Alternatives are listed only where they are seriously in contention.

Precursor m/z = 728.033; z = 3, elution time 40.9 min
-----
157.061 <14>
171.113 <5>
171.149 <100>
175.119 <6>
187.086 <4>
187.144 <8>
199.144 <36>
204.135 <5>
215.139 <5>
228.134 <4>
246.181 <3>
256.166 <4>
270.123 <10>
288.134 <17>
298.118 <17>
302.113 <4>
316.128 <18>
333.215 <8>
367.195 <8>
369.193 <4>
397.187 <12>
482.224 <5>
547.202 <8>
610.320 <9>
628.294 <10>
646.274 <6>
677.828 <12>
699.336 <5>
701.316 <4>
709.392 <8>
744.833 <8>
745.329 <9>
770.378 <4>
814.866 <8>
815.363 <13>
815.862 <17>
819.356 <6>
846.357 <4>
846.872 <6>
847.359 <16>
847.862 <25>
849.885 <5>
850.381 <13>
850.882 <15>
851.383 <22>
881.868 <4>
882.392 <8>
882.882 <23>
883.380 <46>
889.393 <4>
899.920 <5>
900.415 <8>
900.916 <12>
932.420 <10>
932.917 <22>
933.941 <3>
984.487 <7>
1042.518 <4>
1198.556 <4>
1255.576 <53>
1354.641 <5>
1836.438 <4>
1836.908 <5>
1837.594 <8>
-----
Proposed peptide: ITTTFGEHLNAVQASAEHQK - weak, 60%; alternatively something else - weak, 40%
Measured neutral mass: 2181.077 Da
Identified fragments: a2 at 187.144 | b2 at 215.139 | y6 at 699.336 | y7 at 770.378 | y17^2+ at 933.941 | y18^2+ at 984.487

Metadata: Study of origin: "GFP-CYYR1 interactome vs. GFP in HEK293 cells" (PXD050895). The biological material was derived from Homo sapiens. Recorded for this sample: strain: HEK293; material: cell lysate; extract: GFP-Trap affinity pull-down. Digestion of the proteins employed trypsin. Note that the data were acquired on Q Exactive HF-X with HCD fragmentation.